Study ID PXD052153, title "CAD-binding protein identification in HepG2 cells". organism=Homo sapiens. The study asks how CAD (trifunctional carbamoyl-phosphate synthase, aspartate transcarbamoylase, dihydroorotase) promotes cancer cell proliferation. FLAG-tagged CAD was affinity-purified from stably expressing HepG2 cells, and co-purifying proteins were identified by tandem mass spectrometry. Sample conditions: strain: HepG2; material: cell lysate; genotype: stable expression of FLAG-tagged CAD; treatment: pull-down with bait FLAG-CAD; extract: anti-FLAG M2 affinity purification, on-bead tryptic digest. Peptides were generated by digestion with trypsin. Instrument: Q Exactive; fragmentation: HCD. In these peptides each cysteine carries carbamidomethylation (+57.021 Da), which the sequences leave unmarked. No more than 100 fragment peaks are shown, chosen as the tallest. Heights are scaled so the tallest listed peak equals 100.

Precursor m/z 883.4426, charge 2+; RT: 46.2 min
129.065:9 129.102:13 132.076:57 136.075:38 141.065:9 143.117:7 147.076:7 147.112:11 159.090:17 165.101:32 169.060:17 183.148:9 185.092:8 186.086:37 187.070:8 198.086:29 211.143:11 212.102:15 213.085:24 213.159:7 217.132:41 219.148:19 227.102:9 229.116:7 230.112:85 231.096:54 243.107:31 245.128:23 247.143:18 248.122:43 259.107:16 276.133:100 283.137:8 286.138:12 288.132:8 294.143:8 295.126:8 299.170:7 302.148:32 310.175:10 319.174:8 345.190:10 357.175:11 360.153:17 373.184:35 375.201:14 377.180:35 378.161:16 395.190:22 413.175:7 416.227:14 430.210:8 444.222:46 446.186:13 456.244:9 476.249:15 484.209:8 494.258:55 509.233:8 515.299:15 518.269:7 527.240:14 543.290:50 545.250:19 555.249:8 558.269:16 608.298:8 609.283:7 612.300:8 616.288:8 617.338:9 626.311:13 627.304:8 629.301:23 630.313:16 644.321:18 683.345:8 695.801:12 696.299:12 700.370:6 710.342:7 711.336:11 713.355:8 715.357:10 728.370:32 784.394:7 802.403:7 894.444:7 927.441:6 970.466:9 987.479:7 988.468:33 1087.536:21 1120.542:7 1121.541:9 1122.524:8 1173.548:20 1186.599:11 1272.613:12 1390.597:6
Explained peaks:
m/z 248.12: y_2
m/z 395.19: y_3
m/z 494.26: y_4
m/z 186.09: b_2
m/z 283.14: b_3
m/z 430.21: b_4
m/z 558.27: b_6
m/z 629.30: b_7
m/z 728.37: b_8
m/z 987.48: b_11
m/z 1173.55: b_13
m/z 1272.61: b_14
m/z 230.11: y_2-H2O
m/z 231.10: y_2-NH3
m/z 377.18: y_3-H2O
m/z 378.16: y_3-NH3
m/z 476.25: y_4-H2O
m/z 1120.54: y_11-NH3
m/z 169.06: b_2-NH3
m/z 413.18: b_4-NH3
m/z 711.34: b_8-NH3
m/z 970.47: b_11-NH3
m/z 700.37: a_8
m/z 276.13: int. FGA
m/z 286.14: int. GEV
m/z 299.17: int. GAAV
m/z 302.15: int. PFG
m/z 357.18: int. AGEV
m/z 373.18: int. QPF
m/z 375.20: int. VFQ
m/z 444.22: int. PFGAA
m/z 543.29: int. PFGAAV
m/z 1121.54: y_11-NH3 13C
Candidates, best first:
#1 GQPFGAAVSTAGEVVFQT [near certain, 99%]
Molecular formula: C79H120N20O26
Calculated monoisotopic mass: 1764.8683 Da
Backbone bonds with an ion: 11 of 17
Source protein: Multifunctional protein CAD (CAD, P27708)
Protein positions: 14-31
Taxon: Homo sapiens
Measured neutral mass: 1764.871 Da
Specificity: one end was not made by the enzyme